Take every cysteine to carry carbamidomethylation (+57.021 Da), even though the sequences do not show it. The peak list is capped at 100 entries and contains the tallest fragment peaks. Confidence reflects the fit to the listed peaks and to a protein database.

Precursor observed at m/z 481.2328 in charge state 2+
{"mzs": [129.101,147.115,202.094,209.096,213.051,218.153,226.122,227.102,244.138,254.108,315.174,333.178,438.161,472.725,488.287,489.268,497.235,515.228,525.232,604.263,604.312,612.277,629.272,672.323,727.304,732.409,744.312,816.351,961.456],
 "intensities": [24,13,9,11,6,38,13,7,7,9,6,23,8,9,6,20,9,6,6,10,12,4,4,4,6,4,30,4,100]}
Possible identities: {"NDKDGVN[+0.9840]AK": "99%"}
PTMs: deamidation on N7
Precursor mass error: -0.2 ppm
Explained intensity: 73%
Backbone bonds with an ion: 6 of 8
Observed mass: 960.451 Da
Order not shown by the fragments: N1-D2, G5-V6
Interpreted peaks:
  961.456 prec
  218.153 y2
  744.312 b7
  129.101 y1-18
  333.178 y3
  489.268 y5
  147.115 y1
  604.312 y6
  472.725 prec-17^2+
  213.051 b2-17
  315.174 y3-18
  727.304 b7-17
  612.277 b6-17
  629.272 b6
  732.409 y7

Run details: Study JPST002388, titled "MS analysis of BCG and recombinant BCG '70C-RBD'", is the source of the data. Sample details: organism: Mycobacterium bovis BCG; medium: Sauton medium; extract: SDS-PAGE gel band, in-gel trypsin digest. The sample was digested using trypsin. The instrument in this experiment was TripleTOF 5600.